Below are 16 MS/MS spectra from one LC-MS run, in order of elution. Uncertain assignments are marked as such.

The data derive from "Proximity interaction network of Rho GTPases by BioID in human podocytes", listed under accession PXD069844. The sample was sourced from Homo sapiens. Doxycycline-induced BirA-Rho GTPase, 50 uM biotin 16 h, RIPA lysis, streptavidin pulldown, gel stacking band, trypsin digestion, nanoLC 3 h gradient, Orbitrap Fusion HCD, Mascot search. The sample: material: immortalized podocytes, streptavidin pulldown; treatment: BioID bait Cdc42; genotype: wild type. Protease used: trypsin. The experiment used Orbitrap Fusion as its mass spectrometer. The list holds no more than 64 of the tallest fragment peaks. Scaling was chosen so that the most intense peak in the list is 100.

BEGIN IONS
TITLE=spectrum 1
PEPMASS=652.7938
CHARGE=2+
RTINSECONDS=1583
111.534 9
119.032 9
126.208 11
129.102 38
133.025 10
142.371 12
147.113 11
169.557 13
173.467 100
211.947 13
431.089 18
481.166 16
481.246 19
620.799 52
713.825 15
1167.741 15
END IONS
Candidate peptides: no reliable match

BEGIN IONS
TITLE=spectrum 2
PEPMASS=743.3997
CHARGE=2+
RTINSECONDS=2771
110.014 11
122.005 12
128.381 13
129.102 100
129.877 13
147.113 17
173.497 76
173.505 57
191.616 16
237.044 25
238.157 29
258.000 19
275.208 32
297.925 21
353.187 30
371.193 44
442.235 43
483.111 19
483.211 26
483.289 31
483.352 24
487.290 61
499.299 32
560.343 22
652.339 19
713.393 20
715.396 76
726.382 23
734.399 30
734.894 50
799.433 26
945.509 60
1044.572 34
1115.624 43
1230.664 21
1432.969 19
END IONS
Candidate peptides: none found

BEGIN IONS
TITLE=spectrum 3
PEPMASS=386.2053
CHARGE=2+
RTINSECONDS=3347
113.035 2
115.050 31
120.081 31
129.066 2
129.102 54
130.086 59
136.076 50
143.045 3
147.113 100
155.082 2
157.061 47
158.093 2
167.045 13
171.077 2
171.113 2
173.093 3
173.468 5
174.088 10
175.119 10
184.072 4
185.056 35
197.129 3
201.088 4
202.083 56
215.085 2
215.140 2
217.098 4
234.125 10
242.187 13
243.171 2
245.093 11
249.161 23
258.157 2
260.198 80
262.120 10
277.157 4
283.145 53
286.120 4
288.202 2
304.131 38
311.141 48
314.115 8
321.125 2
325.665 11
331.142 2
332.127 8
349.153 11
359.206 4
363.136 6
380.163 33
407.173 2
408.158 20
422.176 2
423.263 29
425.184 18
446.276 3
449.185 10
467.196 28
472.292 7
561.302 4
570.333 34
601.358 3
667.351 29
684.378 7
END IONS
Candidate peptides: no reliable match

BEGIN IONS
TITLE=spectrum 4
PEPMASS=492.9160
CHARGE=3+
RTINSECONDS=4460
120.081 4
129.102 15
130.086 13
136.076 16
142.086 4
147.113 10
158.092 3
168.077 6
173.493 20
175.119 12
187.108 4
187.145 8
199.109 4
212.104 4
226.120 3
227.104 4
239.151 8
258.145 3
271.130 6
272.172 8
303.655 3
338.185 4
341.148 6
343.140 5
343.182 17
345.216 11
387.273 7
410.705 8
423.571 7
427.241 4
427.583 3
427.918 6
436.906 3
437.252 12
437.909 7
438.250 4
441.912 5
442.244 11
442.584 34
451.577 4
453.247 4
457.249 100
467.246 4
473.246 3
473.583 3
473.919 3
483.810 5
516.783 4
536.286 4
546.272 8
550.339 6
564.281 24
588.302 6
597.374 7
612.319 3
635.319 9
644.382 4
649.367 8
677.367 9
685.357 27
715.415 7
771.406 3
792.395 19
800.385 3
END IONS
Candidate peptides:
  TITTM(ox)IDGPQDLR | toss-up
Peak annotations: 175.119 = y1, 685.357 = y6, 343.182 = y6 2+, 800.385 = y7, 457.249 = y8 2+, 677.367 = b6, 792.395 = b7, 158.092 = y1-NH3, 187.145 = a2, 341.148 = internal-PQD

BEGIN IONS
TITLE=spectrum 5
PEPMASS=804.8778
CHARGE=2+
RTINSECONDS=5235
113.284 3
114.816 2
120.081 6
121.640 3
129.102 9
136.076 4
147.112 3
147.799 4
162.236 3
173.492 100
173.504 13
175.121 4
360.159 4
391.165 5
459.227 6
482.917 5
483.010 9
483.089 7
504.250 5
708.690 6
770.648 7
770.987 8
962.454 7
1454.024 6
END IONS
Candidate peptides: none found

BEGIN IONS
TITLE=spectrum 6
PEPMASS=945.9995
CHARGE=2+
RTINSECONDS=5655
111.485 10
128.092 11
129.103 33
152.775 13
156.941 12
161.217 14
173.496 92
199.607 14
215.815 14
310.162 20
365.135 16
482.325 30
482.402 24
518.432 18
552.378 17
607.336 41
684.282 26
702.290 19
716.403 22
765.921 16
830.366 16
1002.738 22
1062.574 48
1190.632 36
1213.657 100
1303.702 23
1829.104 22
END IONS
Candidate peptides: unassigned

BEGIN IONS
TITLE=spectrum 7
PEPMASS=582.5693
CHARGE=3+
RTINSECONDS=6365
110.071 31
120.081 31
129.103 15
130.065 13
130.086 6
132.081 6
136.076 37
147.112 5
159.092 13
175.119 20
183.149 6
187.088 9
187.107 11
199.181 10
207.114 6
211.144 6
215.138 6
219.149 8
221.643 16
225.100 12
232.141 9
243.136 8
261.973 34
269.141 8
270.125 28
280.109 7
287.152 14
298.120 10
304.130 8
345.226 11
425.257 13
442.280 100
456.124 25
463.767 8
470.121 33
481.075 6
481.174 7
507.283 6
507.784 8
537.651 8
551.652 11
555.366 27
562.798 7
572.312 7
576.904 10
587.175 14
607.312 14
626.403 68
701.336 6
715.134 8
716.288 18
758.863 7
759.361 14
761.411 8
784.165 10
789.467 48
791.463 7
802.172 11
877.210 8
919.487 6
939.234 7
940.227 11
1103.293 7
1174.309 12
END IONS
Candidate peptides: not identified

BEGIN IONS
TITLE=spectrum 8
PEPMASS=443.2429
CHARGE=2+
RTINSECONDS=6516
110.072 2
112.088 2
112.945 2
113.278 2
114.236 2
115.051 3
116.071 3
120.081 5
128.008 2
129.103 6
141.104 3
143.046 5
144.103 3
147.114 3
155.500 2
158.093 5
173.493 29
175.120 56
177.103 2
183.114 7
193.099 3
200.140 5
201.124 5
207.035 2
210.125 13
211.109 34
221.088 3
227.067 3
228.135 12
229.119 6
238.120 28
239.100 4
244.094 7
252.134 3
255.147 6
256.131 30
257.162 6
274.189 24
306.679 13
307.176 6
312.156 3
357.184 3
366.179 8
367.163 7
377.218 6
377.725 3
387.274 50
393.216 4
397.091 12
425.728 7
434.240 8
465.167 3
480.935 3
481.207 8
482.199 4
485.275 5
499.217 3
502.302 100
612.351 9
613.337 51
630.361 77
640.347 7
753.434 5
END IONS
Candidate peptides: no peptide assigned

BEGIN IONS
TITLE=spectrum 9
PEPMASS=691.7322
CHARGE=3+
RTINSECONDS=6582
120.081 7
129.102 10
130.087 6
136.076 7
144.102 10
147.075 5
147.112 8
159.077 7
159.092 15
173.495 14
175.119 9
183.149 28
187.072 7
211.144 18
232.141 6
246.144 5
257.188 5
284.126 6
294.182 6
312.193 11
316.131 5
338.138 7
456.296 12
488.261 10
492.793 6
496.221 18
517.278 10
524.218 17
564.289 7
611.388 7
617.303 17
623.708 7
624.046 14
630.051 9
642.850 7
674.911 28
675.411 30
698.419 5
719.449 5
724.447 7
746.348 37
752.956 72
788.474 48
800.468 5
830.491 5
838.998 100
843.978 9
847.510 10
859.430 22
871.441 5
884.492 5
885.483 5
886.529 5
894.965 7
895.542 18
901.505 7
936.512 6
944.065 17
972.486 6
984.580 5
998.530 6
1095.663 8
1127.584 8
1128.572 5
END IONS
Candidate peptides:
  GEPLTAGVPRPPSLLATLQR | very likely
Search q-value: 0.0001 | Protein match: Disco-interacting protein 2 homolog A (DIP2A, Q14689)
Peak annotations: 175.119 = y1, 1095.663 = y10, 674.911 = y12 2+, 724.447 = y13 2+, 752.956 = y14 2+, 788.474 = y15 2+, 838.998 = y16 2+, 895.542 = y17 2+, 944.065 = y18 2+, 187.072 = b2, 284.126 = b3, 830.491 = y16-NH3 2+, 886.529 = y17-H2O 2+, 159.077 = a2, 183.149 = internal-PL-CO, 211.144 = internal-PL, 294.182 = internal-PLT-H2O, 312.193 = internal-PLT, 675.411 = y12 2+ M+1
Looks chimeric with: RVEILSEGNEVQFIQLAK/3 at m/z 691.72, with 147.112 = y1, 611.388 = b5, 698.419 = b6, 719.449 = y6, 847.510 = y7, 884.492 = b8, 998.530 = b9

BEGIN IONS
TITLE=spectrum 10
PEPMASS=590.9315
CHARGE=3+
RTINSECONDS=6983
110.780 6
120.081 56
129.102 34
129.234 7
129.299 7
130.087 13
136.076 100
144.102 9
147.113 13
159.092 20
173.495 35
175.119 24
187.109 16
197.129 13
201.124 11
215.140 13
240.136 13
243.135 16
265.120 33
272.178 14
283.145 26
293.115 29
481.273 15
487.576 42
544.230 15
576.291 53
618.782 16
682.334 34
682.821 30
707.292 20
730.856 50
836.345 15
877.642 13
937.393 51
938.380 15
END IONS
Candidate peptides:
  YEIEWITEYAC(cm)HR | near certain
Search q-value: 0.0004 | Protein match: Cation-independent mannose-6-phosphate receptor (IGF2R, P11717)
Peak annotations: 175.119 = y1, 544.230 = y4, 707.292 = y5, 836.345 = y6, 937.393 = y7, 618.782 = y9 2+, 293.115 = b2, 265.120 = a2, 136.076 = Y immonium, 159.092 = W immonium

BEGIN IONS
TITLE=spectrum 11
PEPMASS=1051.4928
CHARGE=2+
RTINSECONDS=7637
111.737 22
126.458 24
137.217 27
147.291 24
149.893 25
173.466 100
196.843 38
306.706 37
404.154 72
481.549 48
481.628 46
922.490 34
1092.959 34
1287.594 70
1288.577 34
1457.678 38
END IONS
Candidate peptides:
  IC(cm)EIQAVDC(cm)TTISSFTVR | toss-up
Peak annotations: 1287.594 = y11, 1457.678 = y13, 404.154 = b3

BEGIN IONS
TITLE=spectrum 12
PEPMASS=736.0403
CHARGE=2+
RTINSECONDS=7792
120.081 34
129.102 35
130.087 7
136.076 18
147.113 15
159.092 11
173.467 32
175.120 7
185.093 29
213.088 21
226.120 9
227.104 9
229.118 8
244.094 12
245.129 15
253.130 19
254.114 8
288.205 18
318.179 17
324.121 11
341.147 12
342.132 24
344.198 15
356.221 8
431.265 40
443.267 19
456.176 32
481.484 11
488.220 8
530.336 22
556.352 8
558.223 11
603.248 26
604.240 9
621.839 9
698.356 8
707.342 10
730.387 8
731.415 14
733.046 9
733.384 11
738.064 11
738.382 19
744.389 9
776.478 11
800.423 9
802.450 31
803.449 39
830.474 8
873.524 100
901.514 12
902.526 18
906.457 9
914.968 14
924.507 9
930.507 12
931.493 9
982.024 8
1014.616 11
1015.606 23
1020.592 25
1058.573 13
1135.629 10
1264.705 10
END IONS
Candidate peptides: no confident match

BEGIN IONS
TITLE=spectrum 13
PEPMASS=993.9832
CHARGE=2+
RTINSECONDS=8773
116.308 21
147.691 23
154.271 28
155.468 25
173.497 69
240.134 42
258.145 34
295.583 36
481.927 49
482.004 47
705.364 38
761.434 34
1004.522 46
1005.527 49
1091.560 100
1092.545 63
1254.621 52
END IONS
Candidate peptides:
  GLSVNDFYSGLESSGWLR | very likely
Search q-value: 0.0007 | Protein match: Phosphatidylinositol-3,5-bisphosphate 3-phosphatase MTMR6 (MTMR6, Q9Y217)
Peak annotations: 705.364 = y6, 1004.522 = y9, 1091.560 = y10, 1254.621 = y11, 258.145 = b3, 240.134 = b3-H2O, 1005.527 = y9 M+1

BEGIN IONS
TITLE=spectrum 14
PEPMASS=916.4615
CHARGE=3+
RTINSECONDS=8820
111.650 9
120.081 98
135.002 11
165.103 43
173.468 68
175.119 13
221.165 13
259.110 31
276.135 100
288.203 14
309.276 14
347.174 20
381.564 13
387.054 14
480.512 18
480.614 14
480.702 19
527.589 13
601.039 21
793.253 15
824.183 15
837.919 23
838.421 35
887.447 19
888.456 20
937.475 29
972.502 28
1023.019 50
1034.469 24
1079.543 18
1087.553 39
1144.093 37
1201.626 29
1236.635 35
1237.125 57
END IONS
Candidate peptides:
  FQADLQTAVVVANDIKC(cm)EAQQELR | very likely
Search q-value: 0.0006 | Protein match: Cytospin-B (SPECC1, Q5M775)
Peak annotations: 175.119 = y1, 288.203 = y2, 1034.469 = y8, 837.919 = y14 2+, 887.447 = y15 2+, 972.502 = y17 2+, 1023.019 = y18 2+, 1236.635 = y22 2+, 276.135 = b2, 347.174 = b3, 259.110 = b2-NH3, 120.081 = F immonium, 838.421 = y14 2+ M+1

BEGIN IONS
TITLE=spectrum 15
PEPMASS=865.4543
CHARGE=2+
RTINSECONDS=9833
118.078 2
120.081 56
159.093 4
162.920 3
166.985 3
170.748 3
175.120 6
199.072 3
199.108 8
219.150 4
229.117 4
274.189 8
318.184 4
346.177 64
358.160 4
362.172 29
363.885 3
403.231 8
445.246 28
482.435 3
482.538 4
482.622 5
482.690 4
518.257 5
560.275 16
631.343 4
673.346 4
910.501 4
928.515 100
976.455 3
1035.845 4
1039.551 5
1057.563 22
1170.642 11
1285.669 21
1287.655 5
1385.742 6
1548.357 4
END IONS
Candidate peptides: unknown

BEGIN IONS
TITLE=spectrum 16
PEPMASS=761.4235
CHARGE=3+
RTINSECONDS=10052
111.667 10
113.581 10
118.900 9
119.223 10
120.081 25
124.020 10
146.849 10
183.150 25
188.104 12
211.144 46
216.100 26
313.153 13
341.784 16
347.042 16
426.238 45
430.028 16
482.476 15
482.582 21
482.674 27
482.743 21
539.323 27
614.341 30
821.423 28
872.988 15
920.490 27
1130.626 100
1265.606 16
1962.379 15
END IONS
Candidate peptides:
  TNPLIPLFQQPLVQEIFER | very likely
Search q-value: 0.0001 | Protein match: TBC1 domain family member 22B (TBC1D22B, Q9NU19)
Peak annotations: 821.423 = y6, 920.490 = y7, 1130.626 = y9, 216.100 = b2, 313.153 = b3, 426.238 = b4, 539.323 = b5, 188.104 = a2, 183.150 = internal-PL-CO, 211.144 = internal-PL, 120.081 = F immonium